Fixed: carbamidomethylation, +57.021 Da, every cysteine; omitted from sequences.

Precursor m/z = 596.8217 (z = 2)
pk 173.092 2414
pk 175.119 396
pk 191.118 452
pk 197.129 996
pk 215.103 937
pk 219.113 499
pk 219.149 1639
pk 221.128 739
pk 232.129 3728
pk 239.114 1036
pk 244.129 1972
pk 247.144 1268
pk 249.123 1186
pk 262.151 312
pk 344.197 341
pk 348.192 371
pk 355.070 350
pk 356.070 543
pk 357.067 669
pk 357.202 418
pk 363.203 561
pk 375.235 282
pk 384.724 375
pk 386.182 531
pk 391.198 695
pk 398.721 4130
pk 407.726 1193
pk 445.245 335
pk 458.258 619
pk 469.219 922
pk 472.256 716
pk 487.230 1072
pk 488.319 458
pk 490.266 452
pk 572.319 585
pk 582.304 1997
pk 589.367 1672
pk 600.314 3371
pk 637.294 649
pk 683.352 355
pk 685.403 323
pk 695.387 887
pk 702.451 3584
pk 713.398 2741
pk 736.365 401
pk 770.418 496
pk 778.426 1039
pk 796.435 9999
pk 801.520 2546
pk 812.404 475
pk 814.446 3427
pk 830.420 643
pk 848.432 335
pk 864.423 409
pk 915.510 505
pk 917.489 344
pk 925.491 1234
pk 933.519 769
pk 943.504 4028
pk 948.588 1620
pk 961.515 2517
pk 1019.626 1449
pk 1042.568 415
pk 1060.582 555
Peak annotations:
232.129 → y2+ +VN
239.114 → b2+ +HT
386.182 → b3+ +F
487.230 → b4+ +T
600.314 → b5+ +I
713.398 → b6+ +L
357.202 → b6++
814.446 → b7+ +T
407.726 → b7++
961.515 → b8+ +F
1060.582 → b9+ +V
215.103 → y2-NH3+
469.219 → b4-H2O+
582.304 → b5-H2O+
695.387 → b6-H2O+
796.435 → b7-H2O+
398.721 → b7-H2O++
943.504 → b8-H2O+
472.256 → b8-H2O++
1042.568 → b9-H2O+
572.319 → a5+
685.403 → a6+
933.519 → a8+
219.149 → FV-CO internal
221.128 → TF-CO internal
247.144 → FV internal
249.123 → TF internal
348.192 → TFV internal
Leading candidate: HTFTILTFVN
Probability: 0.99
Theoretical neutral mass: 1191.6288 Da
Precursor mass error: +0.0 ppm
Matched intensity: 63%
Cleavages seen: 8 of 9
Precursor neutral mass: 1191.629 Da
Specificity: one end was not made by the enzyme

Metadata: Proteome-wide survey of lysine lactylation in the necrotrophic plant pathogen Botrytis cinerea. Mycelial proteins from a pooled set of cultures were digested, lactylated peptides were enriched with a pan anti-lactyllysine antibody and identified by LC-MS/MS; there is no comparison between conditions. The sample: organism: Botrytis cinerea; strain: B05.10; material: mycelium; genotype: wild type; medium: YEPD; extract: anti-lactyllysine enriched tryptic peptides. Peptides were produced with trypsin as the protease. Acquisition: HCD on Q Exactive HF.